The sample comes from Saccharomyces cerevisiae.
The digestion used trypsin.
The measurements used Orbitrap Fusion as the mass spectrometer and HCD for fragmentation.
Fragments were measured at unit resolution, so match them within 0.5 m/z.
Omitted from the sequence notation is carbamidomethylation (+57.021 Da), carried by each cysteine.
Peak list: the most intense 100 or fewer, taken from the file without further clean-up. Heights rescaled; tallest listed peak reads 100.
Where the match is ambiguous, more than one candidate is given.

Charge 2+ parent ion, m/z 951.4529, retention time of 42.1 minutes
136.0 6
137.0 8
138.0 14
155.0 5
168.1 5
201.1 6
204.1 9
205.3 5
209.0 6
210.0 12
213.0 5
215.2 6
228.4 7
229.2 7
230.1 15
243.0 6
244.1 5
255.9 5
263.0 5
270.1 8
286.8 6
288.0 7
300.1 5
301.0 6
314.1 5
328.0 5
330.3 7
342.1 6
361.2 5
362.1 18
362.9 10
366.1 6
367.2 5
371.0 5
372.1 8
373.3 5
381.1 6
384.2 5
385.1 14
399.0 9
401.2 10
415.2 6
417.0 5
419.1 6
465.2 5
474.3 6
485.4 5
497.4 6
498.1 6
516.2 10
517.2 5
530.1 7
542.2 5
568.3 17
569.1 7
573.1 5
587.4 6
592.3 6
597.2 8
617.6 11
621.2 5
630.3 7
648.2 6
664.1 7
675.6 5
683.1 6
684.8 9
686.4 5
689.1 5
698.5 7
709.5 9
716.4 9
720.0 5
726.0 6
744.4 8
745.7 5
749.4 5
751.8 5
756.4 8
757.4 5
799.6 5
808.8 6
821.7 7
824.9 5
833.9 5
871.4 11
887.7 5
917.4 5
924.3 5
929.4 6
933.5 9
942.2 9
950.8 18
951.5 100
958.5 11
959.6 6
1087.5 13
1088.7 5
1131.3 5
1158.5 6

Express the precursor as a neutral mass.
It is 1900.891 Da, since (m/z − 1.00728) × 2 gives that value.

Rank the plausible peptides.
IDTSVIDAESDSTPNTAR(+10.01)
Confidence: 99%

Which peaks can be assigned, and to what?
168.1: y1-NH3
201.1: a2
330.3: b3
516.2: b5
517.2: b5 13C
568.3: y5
569.1: y5 13C
744.4: b7
756.4: y7
757.4: y7 13C
871.4: y8
942.2: p-H2O²⁺
958.5: y9
959.6: y9 13C
1087.5: y10
1158.5: y11

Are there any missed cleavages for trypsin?
No, none.

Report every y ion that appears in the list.
y5, y7, y8, y9, y10 and y11.